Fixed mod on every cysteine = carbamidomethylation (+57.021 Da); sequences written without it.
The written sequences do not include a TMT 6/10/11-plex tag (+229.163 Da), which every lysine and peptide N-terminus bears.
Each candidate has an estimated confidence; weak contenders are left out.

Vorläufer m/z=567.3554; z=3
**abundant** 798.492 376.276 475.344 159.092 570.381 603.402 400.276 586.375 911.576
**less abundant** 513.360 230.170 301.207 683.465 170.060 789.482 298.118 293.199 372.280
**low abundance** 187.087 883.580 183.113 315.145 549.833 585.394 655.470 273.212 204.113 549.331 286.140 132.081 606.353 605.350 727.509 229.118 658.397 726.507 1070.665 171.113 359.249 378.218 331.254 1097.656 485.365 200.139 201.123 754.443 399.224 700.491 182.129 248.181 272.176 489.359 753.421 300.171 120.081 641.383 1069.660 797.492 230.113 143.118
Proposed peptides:
1) AVLGLDLWQVK 0.99
Modified residues: only the fixed ones
Calculated mass: 1699.0438 Da
Precursor error: +0.3 ppm
Share of listed intensity explained: 88%
Source protein: Calreticulin (Calr, P14211)
Organism: Mus musculus
Neutral mass: 1699.044 Da
Termini: one end was not made by the enzyme
Ion assignments: internal-LG-CO (143.118), W immonium (159.092), internal-LG (171.113), internal-LD-CO (201.123), internal-LD (229.118), tag ion (230.170), internal-LW-CO (272.176), a(1) (273.212), internal-GLD (286.140), internal-LW (300.171), b(1) (301.207), internal-WQ (315.145), y(1)-NH3 (359.249), a(2) (372.280), y(1) (376.276), internal-LGLD (399.224), b(2) (400.276), y(2) (475.344), a(3) (485.365), b(3) (513.360), b(4) (570.381), y(3)-H2O (585.394), y(3)-NH3 (586.375), y(3) (603.402), a(5) (655.470), b(5) (683.465), y(4) (789.482), b(6) (798.492), a(7) (883.580), b(7) (911.576), a(8) (1069.660), b(8) (1097.656)

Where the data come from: The biological source of the sample is Mus musculus. Conditions of this sample: material: jejunal tissue. Proteins were subjected to digestion with trypsin. Instrument: Orbitrap Fusion Lumos (fragmentation by HCD).